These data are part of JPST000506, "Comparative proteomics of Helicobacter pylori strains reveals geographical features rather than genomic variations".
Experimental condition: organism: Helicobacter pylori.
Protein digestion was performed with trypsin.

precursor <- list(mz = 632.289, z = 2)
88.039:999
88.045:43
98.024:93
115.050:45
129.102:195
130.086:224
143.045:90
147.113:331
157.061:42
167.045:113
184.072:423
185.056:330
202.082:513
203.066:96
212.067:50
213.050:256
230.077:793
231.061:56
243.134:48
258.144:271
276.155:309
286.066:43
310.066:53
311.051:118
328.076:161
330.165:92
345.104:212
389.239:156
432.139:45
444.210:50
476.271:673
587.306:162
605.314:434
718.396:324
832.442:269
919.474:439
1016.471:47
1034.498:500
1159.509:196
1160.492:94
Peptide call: NDDSNLESLEK 99%
Molecular formula: C50H82N14O24
Calculated mass: 1262.5626 Da
Matched intensity: 85%
Backbone bonds with an ion: 9 of 10
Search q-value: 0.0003
Source protein: Chaperone protein ClpB (clpB, P71404)
Protein positions: 151-161
Taxon: Helicobacter pylori
Neutral mass: 1262.563 Da
Fragment matches: y(1) +K = 147.113, y(2) +E = 276.155, y(3) +L = 389.239, y(4) +S = 476.271, y(5) +E = 605.314, y(6) +L = 718.396, y(7) +N = 832.442, y(8) +S = 919.474, y(9) +D = 1034.498, b(2) +ND = 230.077, b(3) +D = 345.104, b(4) +S = 432.139, y(1)-H2O = 129.102, y(1)-NH3 = 130.086, y(2)-H2O = 258.144, y(5)-H2O = 587.306, b(2)-H2O = 212.067, b(2)-NH3 = 213.050, b(3)-NH3 = 328.076, a(2) = 202.082, DS-H2O internal = 185.056, DS internal = 203.066, DD internal = 231.061, LE internal = 243.134, LES internal = 330.165, SNLE internal = 444.210, Imm-D = 88.039